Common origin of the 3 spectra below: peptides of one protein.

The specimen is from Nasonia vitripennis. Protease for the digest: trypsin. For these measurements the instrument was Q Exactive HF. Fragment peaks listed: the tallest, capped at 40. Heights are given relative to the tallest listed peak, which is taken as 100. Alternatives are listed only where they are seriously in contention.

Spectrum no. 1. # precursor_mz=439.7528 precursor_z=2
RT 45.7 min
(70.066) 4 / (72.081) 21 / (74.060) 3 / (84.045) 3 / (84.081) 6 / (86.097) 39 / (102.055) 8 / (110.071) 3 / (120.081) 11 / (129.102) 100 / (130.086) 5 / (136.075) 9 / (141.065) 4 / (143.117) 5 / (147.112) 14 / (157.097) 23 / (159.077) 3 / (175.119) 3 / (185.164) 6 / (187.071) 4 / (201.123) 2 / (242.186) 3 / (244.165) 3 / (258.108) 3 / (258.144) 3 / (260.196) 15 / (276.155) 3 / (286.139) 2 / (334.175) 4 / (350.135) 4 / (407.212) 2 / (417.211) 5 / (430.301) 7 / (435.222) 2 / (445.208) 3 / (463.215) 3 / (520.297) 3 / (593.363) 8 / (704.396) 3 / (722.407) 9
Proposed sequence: GVEYGILK, secure, 99%
Interpreted peaks:
(70.066) 4 <?> / (72.081) 21 <imm(V)> / (74.060) 3 <?> / (84.045) 3 <imm(E-18)> / (84.081) 6 <imm(K-17)> / (86.097) 39 <imm(L/I)> / (102.055) 8 <imm(E)> / (110.071) 3 <?> / (120.081) 11 <?> / (129.102) 100 <a(2)> / (130.086) 5 <y(1)-17> / (136.075) 9 <imm(Y)> / (141.065) 4 <?> / (143.117) 5 <?> / (147.112) 14 <y(1)> / (157.097) 23 <b(2)> / (159.077) 3 <?> / (175.119) 3 <?> / (185.164) 6 <?> / (187.071) 4 <?> / (201.123) 2 <?> / (242.186) 3 <y(2)-18> / (244.165) 3 <?> / (258.108) 3 <?> / (258.144) 3 <a(3)> / (260.196) 15 <y(2)> / (276.155) 3 <?> / (286.139) 2 <b(3)> / (334.175) 4 <internal-YGI> / (350.135) 4 <internal-EYG> / (407.212) 2 <?> / (417.211) 5 <?> / (430.301) 7 <y(4)> / (435.222) 2 <?> / (445.208) 3 <?> / (463.215) 3 <internal-EYGI> / (520.297) 3 <?> / (593.363) 8 <y(5)> / (704.396) 3 <y(6)-18> / (722.407) 9 <y(6)>

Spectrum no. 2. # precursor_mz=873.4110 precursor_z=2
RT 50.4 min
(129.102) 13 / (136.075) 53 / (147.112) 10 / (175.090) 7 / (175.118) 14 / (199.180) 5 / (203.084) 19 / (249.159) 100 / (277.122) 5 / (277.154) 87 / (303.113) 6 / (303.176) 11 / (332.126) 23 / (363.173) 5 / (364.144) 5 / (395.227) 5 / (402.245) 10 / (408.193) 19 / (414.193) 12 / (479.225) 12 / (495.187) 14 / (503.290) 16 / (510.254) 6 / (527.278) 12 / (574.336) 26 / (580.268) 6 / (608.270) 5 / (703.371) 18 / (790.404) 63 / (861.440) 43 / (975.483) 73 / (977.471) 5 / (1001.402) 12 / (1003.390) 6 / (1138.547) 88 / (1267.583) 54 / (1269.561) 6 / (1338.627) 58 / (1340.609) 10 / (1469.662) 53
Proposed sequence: YIMAEYNASEATVQR, secure, 99%
Interpreted peaks:
(129.102) 13 <?> / (136.075) 53 <imm(Y)> / (147.112) 10 <?> / (175.090) 7 <internal-MA-28> / (175.118) 14 <y(1)> / (199.180) 5 <?> / (203.084) 19 <internal-MA> / (249.159) 100 <a(2)> / (277.122) 5 <?> / (277.154) 87 <b(2)> / (303.113) 6 <?> / (303.176) 11 <y(2)> / (332.126) 23 <internal-MAE> / (363.173) 5 <?> / (364.144) 5 <?> / (395.227) 5 <?> / (402.245) 10 <y(3)> / (408.193) 19 <b(3)> / (414.193) 12 <?> / (479.225) 12 <b(4)> / (495.187) 14 <internal-MAEY> / (503.290) 16 <y(4)> / (510.254) 6 <?> / (527.278) 12 <?> / (574.336) 26 <?> / (580.268) 6 <?> / (608.270) 5 <b(5)> / (703.371) 18 <y(6)> / (790.404) 63 <y(7)> / (861.440) 43 <y(8)> / (975.483) 73 <y(9)> / (977.471) 5 <?> / (1001.402) 12 <?> / (1003.390) 6 <?> / (1138.547) 88 <y(10)> / (1267.583) 54 <y(11)> / (1269.561) 6 <?> / (1338.627) 58 <y(12)> / (1340.609) 10 <?> / (1469.662) 53 <y(13)>

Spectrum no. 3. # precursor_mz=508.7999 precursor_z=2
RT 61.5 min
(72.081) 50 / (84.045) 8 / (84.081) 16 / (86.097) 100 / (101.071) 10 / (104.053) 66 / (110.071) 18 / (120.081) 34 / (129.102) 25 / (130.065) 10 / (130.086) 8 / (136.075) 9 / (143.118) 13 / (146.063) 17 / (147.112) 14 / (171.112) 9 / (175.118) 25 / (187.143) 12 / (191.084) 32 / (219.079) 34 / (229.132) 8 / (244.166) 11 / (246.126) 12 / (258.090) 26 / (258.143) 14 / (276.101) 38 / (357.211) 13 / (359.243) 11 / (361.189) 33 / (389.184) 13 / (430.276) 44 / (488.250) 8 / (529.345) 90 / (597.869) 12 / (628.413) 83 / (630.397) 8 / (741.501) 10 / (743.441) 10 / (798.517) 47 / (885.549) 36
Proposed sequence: MSGLVVAALR, secure, 99%
Interpreted peaks:
(72.081) 50 <imm(V)> / (84.045) 8 <?> / (84.081) 16 <?> / (86.097) 100 <imm(L/I)> / (101.071) 10 <?> / (104.053) 66 <imm(M)> / (110.071) 18 <?> / (120.081) 34 <?> / (129.102) 25 <?> / (130.065) 10 <?> / (130.086) 8 <?> / (136.075) 9 <?> / (143.118) 13 <internal-GL-28> / (146.063) 17 <?> / (147.112) 14 <?> / (171.112) 9 <internal-GL> / (175.118) 25 <y(1)> / (187.143) 12 <?> / (191.084) 32 <a(2)> / (219.079) 34 <b(2)> / (229.132) 8 <?> / (244.166) 11 <?> / (246.126) 12 <?> / (258.090) 26 <b(3)-18> / (258.143) 14 <internal-SGL> / (276.101) 38 <b(3)> / (357.211) 13 <internal-SGLV> / (359.243) 11 <y(3)> / (361.189) 33 <a(4)> / (389.184) 13 <b(4)> / (430.276) 44 <y(4)> / (488.250) 8 <b(5)> / (529.345) 90 <y(5)> / (597.869) 12 <?> / (628.413) 83 <y(6)> / (630.397) 8 <?> / (741.501) 10 <y(7)> / (743.441) 10 <?> / (798.517) 47 <y(8)> / (885.549) 36 <y(9)>

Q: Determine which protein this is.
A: H15 domain-containing protein (100116183, A0A7M7G1N2).

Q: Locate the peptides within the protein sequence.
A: MSGLVVAALR (10-19), YIMAEYNASEATVQR (35-49), GVEYGILK (58-65).

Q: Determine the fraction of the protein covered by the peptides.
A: Out of 216 residues, 33; that is 15%.